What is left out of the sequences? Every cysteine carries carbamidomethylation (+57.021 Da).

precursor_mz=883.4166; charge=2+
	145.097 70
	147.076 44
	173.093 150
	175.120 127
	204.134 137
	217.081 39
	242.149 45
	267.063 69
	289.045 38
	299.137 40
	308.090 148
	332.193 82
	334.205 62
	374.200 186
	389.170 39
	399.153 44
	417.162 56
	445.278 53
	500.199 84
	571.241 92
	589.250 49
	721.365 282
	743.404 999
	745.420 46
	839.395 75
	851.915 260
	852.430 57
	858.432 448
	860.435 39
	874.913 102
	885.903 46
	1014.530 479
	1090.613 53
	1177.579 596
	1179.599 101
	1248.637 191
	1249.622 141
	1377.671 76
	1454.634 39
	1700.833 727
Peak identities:
743.40: y7+
1177.58: y10+
1014.53: y9+
858.43: y8+
1248.64: y11+
173.09: b2+
204.13: y2+
874.91: p-NH3++
571.24: b6-H2O+
500.20: b5-H2O+
332.19: y3+
1377.67: y12+
145.10: a2+
417.16: ATDE internal
445.28: y4+
589.25: b6+
242.15: LQ internal
299.14: PSN internal
217.08: TD internal
389.17: b4+
Peptide candidates:
1) TATDEAYK[+27.9949]DPSNLQGK	probable
Molecular formula: C74H116N20O30
Theoretical neutral mass: 1764.8166 Da
Bonds covered: 10 of 15
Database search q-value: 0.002
From protein: Spectrin alpha chain, non-erythrocytic 1 (SPTAN1, Q13813)
Location: 595-610
Organism: Homo sapiens
Order not shown by the fragments: T1-A2, T3-D4, P10-N12, G15-K16

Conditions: Source species: Homo sapiens. The sample: material: kidney glomeruli (laser-microdissected, FFPE biopsy); clinical group: primary focal segmental glomerulosclerosis. Digestion: trypsin. Data were collected on Q Exactive.